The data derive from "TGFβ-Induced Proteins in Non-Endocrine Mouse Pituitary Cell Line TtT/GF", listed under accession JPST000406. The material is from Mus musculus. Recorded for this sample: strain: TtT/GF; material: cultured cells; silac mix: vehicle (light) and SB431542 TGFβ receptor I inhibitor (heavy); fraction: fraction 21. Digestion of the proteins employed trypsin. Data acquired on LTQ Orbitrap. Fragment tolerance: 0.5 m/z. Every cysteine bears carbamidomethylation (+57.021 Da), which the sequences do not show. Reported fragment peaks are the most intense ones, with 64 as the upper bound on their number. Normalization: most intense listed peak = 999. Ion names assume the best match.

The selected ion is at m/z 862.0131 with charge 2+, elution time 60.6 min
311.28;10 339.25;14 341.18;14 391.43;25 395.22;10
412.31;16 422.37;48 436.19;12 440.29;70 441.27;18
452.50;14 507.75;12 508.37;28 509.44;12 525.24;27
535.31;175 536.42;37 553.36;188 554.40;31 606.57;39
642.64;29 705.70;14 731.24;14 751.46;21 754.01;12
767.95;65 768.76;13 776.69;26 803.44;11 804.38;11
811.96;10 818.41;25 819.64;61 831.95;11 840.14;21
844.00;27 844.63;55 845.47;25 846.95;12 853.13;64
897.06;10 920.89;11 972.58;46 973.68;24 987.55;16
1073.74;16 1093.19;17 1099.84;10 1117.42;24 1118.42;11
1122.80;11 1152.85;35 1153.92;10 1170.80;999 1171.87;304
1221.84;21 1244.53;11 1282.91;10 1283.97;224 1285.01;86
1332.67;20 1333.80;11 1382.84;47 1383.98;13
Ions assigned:
391.43	y3
422.37	b5-H2O
440.29	b5
441.27	b5 13C
535.31	b6-H2O
536.42	b6-H2O 13C
553.36	b6
554.40	b6 13C
606.57	y5
642.64	y12^2+
751.46	b8
776.69	y7
853.13	precursor-H2O^2+
972.58	y9
973.68	y9 13C
1152.85	y11-H2O
1153.92	y11-H2O 13C
1170.80	y11
1171.87	y11 13C
1283.97	y12
1285.01	y12 13C
1382.84	y13
1383.98	y13 13C
Peptide: TPAAVLPTPVAVSQPIR(+6)
Match probability: 0.99
Modified residues: a heavy SILAC label on R17
Formula: C72[13C]6H133N21O22
Theoretical neutral mass: 1722.0135 Da
Error: -1.1 ppm
Bonds covered: 7 of 16
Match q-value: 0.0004
Protein: Afadin (Afdn, Q9QZQ1)
Taxon: Mus musculus
Observed mass: 1722.012 Da